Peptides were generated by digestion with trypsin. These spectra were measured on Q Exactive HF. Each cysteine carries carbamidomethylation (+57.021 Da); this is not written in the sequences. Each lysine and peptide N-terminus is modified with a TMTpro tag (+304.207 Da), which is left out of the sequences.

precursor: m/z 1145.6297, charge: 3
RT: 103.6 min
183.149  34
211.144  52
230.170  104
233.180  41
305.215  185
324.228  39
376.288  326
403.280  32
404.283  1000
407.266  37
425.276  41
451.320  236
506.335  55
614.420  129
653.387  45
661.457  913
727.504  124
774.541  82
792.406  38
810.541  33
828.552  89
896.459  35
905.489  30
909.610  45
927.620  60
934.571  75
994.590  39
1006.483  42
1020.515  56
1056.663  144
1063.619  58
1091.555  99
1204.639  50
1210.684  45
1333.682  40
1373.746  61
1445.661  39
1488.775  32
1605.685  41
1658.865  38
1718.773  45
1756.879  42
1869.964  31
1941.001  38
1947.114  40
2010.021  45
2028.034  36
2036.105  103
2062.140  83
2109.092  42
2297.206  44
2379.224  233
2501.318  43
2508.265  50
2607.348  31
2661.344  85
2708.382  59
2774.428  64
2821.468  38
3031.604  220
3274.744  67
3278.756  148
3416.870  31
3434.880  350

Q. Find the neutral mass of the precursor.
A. 3433.867 Da = 3 × (m/z − 1.00728).

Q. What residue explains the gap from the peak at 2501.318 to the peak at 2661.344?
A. The match is cysteine (C) with carbamidomethylation: gap 160.026, residue mass 160.031.

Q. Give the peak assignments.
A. y1 +K (451.320); y3 +PL (661.457); y4 +I (774.541); y5 +C (934.571); y6 +E (1063.619); y7 +F (1210.684); y8 +Y (1373.746); y9 +D (1488.775); y11 +KD (2036.105); y14 +PMD (2379.224); y15 +E (2508.265); y16 +V (2607.348); y17 +T (2708.382); y18 +L (2821.468); y20 +PL (3031.604); b1 +V (404.283); b3 +PL (614.420); b4 +L (727.504); b5 +T (828.552); b6 +V (927.620); b7 +E (1056.663); b12 (1947.114); b13 +D (2062.140); b16 +YFE (2501.318); b17 +C (2661.344); b18 +I (2774.428); b5-H2O (810.541); b6-H2O (909.610); a1 (376.288); p (3434.880); internal PL-CO (183.149); internal PL (211.144); internal PLL (324.228); internal PLLT (425.276); internal PLLTVE (653.387); internal PMDKDD (1006.483); cleaved tag (305.215)

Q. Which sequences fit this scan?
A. {"VPLLTVEPMDKDDYFECIPLK": 0.99}

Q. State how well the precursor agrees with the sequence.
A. The calculated m/z equals 1145.6306; accordingly, the error equals -0.8 ppm.